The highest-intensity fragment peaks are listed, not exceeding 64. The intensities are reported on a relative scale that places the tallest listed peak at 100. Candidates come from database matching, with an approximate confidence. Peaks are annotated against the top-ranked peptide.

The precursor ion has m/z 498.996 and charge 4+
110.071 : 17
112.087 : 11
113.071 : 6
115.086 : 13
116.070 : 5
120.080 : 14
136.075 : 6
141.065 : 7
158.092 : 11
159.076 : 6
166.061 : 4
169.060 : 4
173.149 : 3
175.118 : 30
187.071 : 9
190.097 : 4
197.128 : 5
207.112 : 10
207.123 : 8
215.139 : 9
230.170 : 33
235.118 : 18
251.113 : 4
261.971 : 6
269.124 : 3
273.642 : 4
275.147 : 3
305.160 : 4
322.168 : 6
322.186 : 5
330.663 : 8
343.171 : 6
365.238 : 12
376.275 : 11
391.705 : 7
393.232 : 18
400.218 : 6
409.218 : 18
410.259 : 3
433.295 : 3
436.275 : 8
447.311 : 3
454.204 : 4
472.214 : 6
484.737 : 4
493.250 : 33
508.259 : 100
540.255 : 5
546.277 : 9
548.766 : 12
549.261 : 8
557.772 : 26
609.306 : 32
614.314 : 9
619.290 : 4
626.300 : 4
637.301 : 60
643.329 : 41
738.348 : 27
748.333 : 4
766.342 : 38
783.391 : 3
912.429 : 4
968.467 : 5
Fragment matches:
b2	508.26
b3	637.30
y5	643.33
b4	766.34
y8++	493.25
tag ion	230.17
a3	609.31
y1	175.12
a4	738.35
y9++	557.77
b1	393.23
internal PH	235.12
y3	409.22
H immonium	110.07
F immonium	120.08
y9-H2O++	548.77
a1	365.24
R-NH3 immonium	112.09
y1-NH3	158.09
internal EG	187.07
y4	546.28
y10++	614.31
y9-NH3++	549.26
internal PH-CO	207.12
y6-NH3++	391.71
internal GER	343.17
Y immonium	136.08
internal EGER	472.21
y5++	322.17
internal EG-CO	159.08
y6++	400.22
y2	322.19
y8-NH3	968.47
y5-NH3	626.30
b3-H2O	619.29
y8-NH3++	484.74
y2-NH3	305.16
internal EG-H2O	169.06
y4++	273.64
b4-H2O	748.33
Proposed sequence: [+229.1629]-YDEELEGERPHSFR [0.99]
PTMs: a TMT 6/10/11-plex tag on the N-terminus; Calculated mass: 1991.9540 Da; Bonds covered: 12 of 13; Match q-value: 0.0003; Taxon: Homo sapiens; Measured neutral mass: 1991.955 Da; Order not shown by the fragments: G7-E8

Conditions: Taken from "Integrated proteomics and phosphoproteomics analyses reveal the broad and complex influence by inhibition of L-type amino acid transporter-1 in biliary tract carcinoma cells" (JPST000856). Derived from Homo sapiens. The peptides result from digestion with trypsin. Instrument of acquisition: Q Exactive.